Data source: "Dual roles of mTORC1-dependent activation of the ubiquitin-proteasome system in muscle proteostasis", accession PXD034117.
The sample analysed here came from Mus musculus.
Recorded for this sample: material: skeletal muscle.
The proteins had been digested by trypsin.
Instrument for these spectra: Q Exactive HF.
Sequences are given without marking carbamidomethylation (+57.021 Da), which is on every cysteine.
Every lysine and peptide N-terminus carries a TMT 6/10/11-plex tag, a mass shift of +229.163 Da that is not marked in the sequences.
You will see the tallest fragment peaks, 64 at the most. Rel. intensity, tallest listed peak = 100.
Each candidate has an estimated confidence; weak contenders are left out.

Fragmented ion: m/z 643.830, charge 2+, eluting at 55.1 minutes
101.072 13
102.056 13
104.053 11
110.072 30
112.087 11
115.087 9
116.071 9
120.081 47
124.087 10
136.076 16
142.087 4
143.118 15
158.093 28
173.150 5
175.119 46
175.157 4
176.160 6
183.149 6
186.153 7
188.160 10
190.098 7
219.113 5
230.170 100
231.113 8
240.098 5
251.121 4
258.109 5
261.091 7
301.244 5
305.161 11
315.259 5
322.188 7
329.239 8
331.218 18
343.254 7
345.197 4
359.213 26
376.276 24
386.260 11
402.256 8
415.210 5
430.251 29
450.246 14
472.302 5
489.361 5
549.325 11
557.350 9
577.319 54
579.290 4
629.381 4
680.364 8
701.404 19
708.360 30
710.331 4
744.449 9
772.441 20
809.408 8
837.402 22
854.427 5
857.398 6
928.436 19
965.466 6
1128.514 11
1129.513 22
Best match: EAFMEQFR
Match probability: 90%
Modified residues: only the fixed ones; Formula: C55[13C]4H88N13[15N]O16S; Monoisotopic mass: 1285.6328 Da; Matched intensity: 64%; Bond coverage: 7 of 7; Residues whose order the peaks leave open: none
Identified fragments: 175.119 (y1+) | 322.188 (y2+) | 450.246 (y3+) | 579.290 (y4+) | 710.331 (y5+) | 857.398 (y6+) | 928.436 (y7+) | 359.213 (b1+) | 430.251 (b2+) | 577.319 (b3+) | 708.360 (b4+) | 837.402 (b5+) | 965.466 (b6+) | 158.093 (y1-NH3+) | 305.161 (y2-NH3+) | 331.218 (a1+) | 402.256 (a2+) | 549.325 (a3+) | 680.364 (a4+) | 809.408 (a5+) | 219.113 (AF internal) | 240.098 (EQ-H2O internal) | 258.109 (EQ internal) | 261.091 (ME internal) | 101.072 (imm(Q)) | 102.056 (imm(E)) | 104.053 (imm(M)) | 112.087 (imm(R-NH3)) | 120.081 (imm(F)) | 230.170 (tag ion)